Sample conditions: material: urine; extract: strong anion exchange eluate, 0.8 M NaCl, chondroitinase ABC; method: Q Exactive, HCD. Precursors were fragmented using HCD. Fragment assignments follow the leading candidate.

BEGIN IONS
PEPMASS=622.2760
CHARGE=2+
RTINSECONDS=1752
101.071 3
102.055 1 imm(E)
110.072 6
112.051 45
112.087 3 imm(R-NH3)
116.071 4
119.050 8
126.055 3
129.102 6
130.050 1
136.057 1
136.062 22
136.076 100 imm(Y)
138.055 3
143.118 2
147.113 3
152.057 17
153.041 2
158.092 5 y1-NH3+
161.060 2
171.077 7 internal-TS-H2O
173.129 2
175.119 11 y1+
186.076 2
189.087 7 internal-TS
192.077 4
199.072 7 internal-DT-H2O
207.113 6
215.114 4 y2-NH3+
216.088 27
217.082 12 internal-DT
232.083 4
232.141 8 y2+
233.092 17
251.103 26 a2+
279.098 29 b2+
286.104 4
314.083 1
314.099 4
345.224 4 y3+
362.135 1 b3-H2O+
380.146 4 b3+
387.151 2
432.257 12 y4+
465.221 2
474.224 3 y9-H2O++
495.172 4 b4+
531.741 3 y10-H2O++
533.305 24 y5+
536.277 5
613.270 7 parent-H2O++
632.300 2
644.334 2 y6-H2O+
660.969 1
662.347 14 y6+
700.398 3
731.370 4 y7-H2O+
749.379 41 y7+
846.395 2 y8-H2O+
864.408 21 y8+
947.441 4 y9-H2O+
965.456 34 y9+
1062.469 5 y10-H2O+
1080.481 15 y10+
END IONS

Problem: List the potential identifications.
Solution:
1. YDTDSETSLGR: 99%

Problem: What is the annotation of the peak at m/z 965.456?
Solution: m/z 965.456 = y9+; the last 9 residues (TDSETSLGR), charge 1+.